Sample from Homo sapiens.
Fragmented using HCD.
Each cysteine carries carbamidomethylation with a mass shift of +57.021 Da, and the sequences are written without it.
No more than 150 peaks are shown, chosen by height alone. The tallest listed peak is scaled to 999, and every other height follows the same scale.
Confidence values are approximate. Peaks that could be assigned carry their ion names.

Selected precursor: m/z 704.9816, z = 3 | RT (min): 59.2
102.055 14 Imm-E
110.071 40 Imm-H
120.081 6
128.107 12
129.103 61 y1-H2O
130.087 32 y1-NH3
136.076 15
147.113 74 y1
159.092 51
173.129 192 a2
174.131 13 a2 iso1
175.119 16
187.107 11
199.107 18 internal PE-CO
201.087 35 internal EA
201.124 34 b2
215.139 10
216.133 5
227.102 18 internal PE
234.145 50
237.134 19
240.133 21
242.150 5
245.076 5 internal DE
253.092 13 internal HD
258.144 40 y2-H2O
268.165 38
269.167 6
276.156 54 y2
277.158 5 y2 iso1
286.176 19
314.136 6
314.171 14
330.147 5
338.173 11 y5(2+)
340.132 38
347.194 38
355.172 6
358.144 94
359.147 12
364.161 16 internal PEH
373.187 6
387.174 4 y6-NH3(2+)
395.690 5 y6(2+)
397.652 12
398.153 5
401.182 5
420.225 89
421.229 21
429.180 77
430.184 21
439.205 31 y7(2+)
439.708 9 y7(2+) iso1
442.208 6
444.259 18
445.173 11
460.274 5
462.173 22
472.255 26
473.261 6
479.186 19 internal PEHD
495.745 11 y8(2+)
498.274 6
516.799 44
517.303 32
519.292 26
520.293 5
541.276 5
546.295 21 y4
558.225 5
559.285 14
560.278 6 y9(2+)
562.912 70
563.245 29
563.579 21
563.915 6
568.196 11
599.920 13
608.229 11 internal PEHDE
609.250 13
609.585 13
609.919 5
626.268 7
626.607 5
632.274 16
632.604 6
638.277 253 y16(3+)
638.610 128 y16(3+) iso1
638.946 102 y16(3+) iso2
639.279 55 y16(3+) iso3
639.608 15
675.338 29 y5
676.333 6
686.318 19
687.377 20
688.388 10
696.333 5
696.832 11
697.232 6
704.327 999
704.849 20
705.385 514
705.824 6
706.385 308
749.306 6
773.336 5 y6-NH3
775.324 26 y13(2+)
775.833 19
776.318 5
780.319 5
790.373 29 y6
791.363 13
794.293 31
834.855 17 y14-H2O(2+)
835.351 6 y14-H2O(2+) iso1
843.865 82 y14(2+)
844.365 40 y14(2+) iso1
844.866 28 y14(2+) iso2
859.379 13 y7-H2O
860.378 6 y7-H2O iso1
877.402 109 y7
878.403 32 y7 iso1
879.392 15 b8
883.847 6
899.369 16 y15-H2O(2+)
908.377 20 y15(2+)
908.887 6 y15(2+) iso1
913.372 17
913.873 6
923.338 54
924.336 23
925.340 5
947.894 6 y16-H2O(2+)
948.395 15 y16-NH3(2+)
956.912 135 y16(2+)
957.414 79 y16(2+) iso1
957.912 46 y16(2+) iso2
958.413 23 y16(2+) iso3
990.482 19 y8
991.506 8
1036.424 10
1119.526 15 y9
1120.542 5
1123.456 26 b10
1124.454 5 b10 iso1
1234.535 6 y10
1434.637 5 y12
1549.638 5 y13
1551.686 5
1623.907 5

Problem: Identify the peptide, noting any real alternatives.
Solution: SIPEHDEADEISDENREK
Probability: 0.99